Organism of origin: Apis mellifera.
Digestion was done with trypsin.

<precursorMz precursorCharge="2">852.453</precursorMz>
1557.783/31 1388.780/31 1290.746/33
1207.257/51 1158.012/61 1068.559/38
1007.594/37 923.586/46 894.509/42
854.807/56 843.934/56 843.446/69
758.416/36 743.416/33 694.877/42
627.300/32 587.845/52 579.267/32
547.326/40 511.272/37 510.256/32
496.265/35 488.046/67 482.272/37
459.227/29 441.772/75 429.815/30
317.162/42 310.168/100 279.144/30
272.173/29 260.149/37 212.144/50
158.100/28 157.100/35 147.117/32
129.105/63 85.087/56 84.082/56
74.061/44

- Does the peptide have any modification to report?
  No, nothing to report.

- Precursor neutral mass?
  Multiplying (m/z − 1.00728) by 2 gives a neutral mass of 1702.891 Da.

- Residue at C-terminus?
  The residue is lysine (K).

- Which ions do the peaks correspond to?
  imm(T) at 74.061, imm(K-NH3) at 84.082, y1-H2O at 129.105, y1 at 147.117, b2 at 260.149, y2 at 310.168, b3 at 317.162, b10-NH3^2 at 482.272, y4 at 510.256, b5 at 511.272, b11^2 at 547.326, parent-H2O^2 at 843.446, parent-NH3^2 at 843.934, y8 at 894.509, y9 at 1007.594, y12 at 1290.746, b15 at 1557.783

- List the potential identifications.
  KMGPPDAILGLTEAYK (firm, 99%)

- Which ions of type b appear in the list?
  b2, b3, b5, b11 and b15.